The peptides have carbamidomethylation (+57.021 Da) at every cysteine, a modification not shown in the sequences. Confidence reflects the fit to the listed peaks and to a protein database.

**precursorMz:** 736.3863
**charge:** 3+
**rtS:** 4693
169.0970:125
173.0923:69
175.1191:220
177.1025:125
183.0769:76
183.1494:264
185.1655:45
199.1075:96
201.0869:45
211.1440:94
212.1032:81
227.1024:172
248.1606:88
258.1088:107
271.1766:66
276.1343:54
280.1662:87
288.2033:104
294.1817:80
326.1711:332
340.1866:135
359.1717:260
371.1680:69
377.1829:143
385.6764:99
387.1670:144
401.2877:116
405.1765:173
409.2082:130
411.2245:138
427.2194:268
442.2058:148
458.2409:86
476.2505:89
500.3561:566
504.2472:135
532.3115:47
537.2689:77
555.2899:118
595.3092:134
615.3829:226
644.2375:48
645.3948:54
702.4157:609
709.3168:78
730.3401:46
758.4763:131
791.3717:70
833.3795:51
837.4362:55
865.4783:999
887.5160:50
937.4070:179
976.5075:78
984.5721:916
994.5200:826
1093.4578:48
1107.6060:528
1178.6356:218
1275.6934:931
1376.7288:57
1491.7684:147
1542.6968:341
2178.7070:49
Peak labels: 248.1606 [y2]; 532.3115 [y5]; 645.3948 [y6]; 758.4763 [y7]; 887.5160 [y8]; 984.5721 [y9]; 371.1680 [b3]; 442.2058 [b4]; 555.2899 [b5]; 833.3795 [b7]; 1093.4578 [b9-NH3]
Likeliest peptide: NQQAIYDNYLPEILNAVTK
Estimated probability: 0.90
Other candidates: none close
Elemental formula: C99H155N25O32
Calculated mass: 2206.1270 Da
Precursor neutral mass: 2206.137 Da
Residues whose order the peaks leave open: N1-Q3, Y6-D7, N8-L10, N15-V17, T18-K19
Probably co-isolated: EAGFVPIDTPALEYSDVLLR/3 at m/z 735.72, with 175.1191 [y1]; 201.0869 [b2]; 258.1088 [b3]; 288.2033 [y2]; 401.2877 [y3]; 405.1765 [b4]; 500.3561 [y4]; 504.2472 [b5]; 615.3829 [y5]; 702.4157 [y6]; 865.4783 [y7]; 994.5200 [y8]; 1107.6060 [y9]; 1178.6356 [y10]; 1275.6934 [y11]; 1491.7684 [y13]

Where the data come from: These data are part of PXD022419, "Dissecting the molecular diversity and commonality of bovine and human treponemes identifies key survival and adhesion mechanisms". Conditions of this sample: organism: Treponema phagedenis; material: cell pellet. Enzymatic digestion was performed using trypsin. Data were collected on Q Exactive.